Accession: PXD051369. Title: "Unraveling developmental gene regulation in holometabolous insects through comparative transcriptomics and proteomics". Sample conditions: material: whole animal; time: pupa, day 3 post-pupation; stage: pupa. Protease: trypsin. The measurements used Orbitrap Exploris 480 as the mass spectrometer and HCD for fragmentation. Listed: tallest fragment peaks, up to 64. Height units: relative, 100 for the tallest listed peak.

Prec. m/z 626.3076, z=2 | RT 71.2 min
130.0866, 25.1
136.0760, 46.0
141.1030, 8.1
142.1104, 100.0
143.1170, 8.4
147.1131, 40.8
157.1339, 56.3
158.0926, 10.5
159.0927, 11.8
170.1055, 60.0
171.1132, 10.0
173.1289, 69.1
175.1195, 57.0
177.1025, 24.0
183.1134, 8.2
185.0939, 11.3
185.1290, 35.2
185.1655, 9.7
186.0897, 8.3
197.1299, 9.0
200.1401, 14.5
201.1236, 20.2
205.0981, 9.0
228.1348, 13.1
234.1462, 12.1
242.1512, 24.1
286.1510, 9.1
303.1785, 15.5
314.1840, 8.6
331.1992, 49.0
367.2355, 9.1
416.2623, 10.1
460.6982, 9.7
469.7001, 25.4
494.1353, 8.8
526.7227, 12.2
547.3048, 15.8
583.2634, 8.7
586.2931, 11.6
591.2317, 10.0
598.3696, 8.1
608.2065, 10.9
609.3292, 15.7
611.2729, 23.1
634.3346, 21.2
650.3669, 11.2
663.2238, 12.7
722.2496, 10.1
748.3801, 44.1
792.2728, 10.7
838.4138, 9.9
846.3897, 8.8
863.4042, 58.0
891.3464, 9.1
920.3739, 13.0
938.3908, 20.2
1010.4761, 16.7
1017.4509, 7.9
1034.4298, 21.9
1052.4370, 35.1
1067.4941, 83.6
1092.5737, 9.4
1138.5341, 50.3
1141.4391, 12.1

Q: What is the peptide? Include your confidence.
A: IAGFDNSMIQR
Match probability: 0.90

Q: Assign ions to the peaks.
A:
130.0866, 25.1 [none]
136.0760, 46.0 [none]
141.1030, 8.1 [none]
142.1104, 100.0 [none]
143.1170, 8.4 [none]
147.1131, 40.8 [none]
157.1339, 56.3 [a2]
158.0926, 10.5 [y1-NH3]
159.0927, 11.8 [none]
170.1055, 60.0 [none]
171.1132, 10.0 [none]
173.1289, 69.1 [none]
175.1195, 57.0 [y1]
177.1025, 24.0 [none]
183.1134, 8.2 [none]
185.0939, 11.3 [none]
185.1290, 35.2 [b2]
185.1655, 9.7 [none]
186.0897, 8.3 [none]
197.1299, 9.0 [none]
200.1401, 14.5 [none]
201.1236, 20.2 [none]
205.0981, 9.0 [none]
228.1348, 13.1 [none]
234.1462, 12.1 [none]
242.1512, 24.1 [b3]
286.1510, 9.1 [y2-NH3]
303.1785, 15.5 [y2]
314.1840, 8.6 [none]
331.1992, 49.0 [none]
367.2355, 9.1 [none]
416.2623, 10.1 [y3]
460.6982, 9.7 [none]
469.7001, 25.4 [none]
494.1353, 8.8 [none]
526.7227, 12.2 [none]
547.3048, 15.8 [y4]
583.2634, 8.7 [none]
586.2931, 11.6 [none]
591.2317, 10.0 [none]
598.3696, 8.1 [none]
608.2065, 10.9 [none]
609.3292, 15.7 [none]
611.2729, 23.1 [none]
634.3346, 21.2 [y5]
650.3669, 11.2 [none]
663.2238, 12.7 [none]
722.2496, 10.1 [none]
748.3801, 44.1 [y6]
792.2728, 10.7 [none]
838.4138, 9.9 [none]
846.3897, 8.8 [none]
863.4042, 58.0 [y7]
891.3464, 9.1 [none]
920.3739, 13.0 [none]
938.3908, 20.2 [none]
1010.4761, 16.7 [y8]
1017.4509, 7.9 [none]
1034.4298, 21.9 [none]
1052.4370, 35.1 [none]
1067.4941, 83.6 [y9]
1092.5737, 9.4 [none]
1138.5341, 50.3 [y10]
1141.4391, 12.1 [none]

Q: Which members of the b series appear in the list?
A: b2 and b3.

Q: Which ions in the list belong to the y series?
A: y1, y2, y3, y4, y5, y6, y7, y8, y9 and y10.